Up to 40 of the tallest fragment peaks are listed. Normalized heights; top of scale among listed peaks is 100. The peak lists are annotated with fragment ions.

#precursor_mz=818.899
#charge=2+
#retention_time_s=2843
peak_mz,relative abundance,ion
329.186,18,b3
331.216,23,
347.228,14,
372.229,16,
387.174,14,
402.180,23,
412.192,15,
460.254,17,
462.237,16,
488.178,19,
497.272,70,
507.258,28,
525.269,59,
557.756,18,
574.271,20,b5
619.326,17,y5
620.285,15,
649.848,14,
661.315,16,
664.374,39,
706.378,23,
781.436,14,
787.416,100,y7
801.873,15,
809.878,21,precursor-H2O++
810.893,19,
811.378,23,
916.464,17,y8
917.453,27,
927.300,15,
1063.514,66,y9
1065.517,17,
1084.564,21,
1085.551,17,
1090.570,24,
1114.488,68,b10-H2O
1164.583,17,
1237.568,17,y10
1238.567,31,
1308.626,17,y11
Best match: ITNAC(pam)FEPANQMVK
P(correct): 0.90
Modified residues: propionamide on C5; Explained intensity: 35%; Measured neutral mass: 1635.783 Da

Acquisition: Species of origin: Homo sapiens. Sample details: material: cerebral cortex; clinical group: chronic traumatic encephalopathy; extract: sarkosyl-insoluble fraction. Digestion enzyme: trypsin. MS used: timsTOF Pro.